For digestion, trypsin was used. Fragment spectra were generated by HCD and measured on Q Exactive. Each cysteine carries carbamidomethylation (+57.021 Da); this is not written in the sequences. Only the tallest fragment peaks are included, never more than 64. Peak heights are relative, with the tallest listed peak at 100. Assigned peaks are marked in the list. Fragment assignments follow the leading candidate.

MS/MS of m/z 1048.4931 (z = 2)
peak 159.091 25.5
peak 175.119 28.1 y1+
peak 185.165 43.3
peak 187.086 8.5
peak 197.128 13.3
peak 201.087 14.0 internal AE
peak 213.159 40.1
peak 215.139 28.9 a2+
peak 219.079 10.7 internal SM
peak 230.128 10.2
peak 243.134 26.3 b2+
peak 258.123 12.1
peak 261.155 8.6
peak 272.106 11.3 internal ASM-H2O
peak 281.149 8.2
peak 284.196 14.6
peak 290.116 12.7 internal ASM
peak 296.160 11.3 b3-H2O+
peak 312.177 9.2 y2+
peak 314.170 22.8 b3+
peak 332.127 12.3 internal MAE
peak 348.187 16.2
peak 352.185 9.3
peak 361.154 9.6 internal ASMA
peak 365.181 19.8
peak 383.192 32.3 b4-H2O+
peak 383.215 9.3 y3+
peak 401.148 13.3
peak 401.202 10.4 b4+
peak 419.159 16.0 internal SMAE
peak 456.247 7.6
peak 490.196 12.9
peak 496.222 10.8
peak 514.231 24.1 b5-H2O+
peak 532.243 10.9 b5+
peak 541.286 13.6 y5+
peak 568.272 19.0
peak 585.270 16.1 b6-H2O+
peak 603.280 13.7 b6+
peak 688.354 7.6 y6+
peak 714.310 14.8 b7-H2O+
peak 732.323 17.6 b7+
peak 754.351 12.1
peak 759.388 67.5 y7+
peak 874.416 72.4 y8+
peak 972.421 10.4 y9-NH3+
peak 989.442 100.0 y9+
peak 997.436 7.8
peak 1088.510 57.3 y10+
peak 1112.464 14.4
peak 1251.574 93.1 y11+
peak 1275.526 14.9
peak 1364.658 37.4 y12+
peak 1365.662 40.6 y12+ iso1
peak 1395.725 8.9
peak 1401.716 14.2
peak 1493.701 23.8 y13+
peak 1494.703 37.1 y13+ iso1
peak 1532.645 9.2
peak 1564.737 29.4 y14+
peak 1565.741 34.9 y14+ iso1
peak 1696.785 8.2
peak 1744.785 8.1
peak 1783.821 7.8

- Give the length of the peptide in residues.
  Residues: 19.

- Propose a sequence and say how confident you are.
    ELASMAEIYVN(deam)DAFGTAHR | 0.99

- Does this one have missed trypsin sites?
  None were missed.

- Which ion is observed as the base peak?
  Identity of m/z 989.442: y9+ - the last 9 residues (NDAFGTAHR), charge 1+.

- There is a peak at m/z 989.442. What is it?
  The ion y9+ accounts for m/z 989.442: the last 9 residues (NDAFGTAHR), charge 1+.

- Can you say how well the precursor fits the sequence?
  Against the calculated m/z of 1048.4913, the error is +1.7 ppm.